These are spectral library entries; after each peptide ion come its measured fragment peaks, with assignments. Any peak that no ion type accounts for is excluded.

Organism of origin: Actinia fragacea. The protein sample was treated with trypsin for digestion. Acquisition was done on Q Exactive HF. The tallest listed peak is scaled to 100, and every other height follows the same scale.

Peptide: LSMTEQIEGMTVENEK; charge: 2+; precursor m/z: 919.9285
(104.053 39) <immonium M>
(129.102 22) <y_1-H2O>
(147.112 12) <y_1>
(173.128 10) <a_2>
(201.122 28) <b_2>
(213.086 8) <int TE-H2O>
(219.079 8) <int SM>
(231.096 15) <int TE>
(233.094 8) <int MT>
(244.092 12) <int EN>
(258.107 10) <int EQ>
(258.143 9) <y_2-H2O>
(302.115 11) <int SMT-H2O>
(314.151 17) <b_3-H2O>
(320.126 10) <int SMT>
(341.143 9) <int TEQ-H2O>
(359.154 25) <int TEQ>
(390.196 34) <y_3>
(415.198 13) <b_4-H2O>
(433.208 14) <b_4>
(472.236 8) <int TEQI>
(490.193 13) <int MTEQ>
(501.226 14) <y_4-H2O>
(519.238 39) <y_4>
(618.304 26) <y_5>
(672.296 16) <b_6-H2O>
(690.308 17) <b_6>
(719.354 34) <y_6>
(850.390 11) <y_7>
(907.413 86) <y_8>
(1018.441 15) <y_9-H2O>
(1036.456 100) <y_9>
(1149.541 56) <y_10>
(1260.570 24) <y_11-NH3>
(1277.602 28) <y_11>
(1406.635 15) <y_12>
(1407.634 15) <y_12 13C>
(1507.685 17) <y_13>
Confidence: 99%

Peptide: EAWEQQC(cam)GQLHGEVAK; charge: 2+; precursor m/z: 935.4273
(101.071 19) <immonium Q>
(129.101 15) <y_1-H2O>
(133.043 13) <immonium C(cam)>
(147.112 27) <y_1>
(159.091 100) <immonium W>
(218.149 36) <y_2>
(308.170 17) <int LHG>
(317.217 20) <y_3>
(369.154 15) <b_3-H2O>
(387.164 32) <b_3>
(436.229 29) <int GQLH>
(503.280 50) <y_5>
(516.201 17) <b_4>
(622.322 21) <y_6-H2O>
(640.337 54) <y_6>
(669.314 23) <y_12-NH3++>
(742.343 21) <y_13++>
(753.421 20) <y_7>
(835.383 28) <y_14++>
(926.418 59) <prec-H2O++>
(938.495 33) <y_9>
(1098.528 52) <y_10>
(1209.556 28) <y_11-NH3>
(1226.586 27) <y_11>
(1337.611 26) <y_12-NH3>
(1338.605 27) <y_12-NH3 13C>
(1354.636 36) <y_12>
(1367.569 14) <b_11>
(1483.675 18) <y_13>
(1723.717 17) <b_15>
Confidence: 99%

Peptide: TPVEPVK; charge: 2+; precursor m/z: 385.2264
(102.055 13) <immonium E>
(129.102 58) <y_1-H2O>
(130.086 35) <y_1-NH3>
(147.112 61) <y_1>
(171.112 23) <a_2>
(181.096 5) <b_2-H2O>
(199.107 12) <b_2>
(298.175 6) <b_3>
(326.169 16) <int PVE>
(334.700 100) <y_6++>
(343.232 53) <y_3>
(423.223 6) <int PVEP>
(427.215 6) <b_4>
(454.264 19) <y_4-H2O>
(472.273 14) <y_4>
(522.288 5) <int PVEPV>
(571.342 32) <y_5>
(668.393 27) <y_6>
Confidence: 99%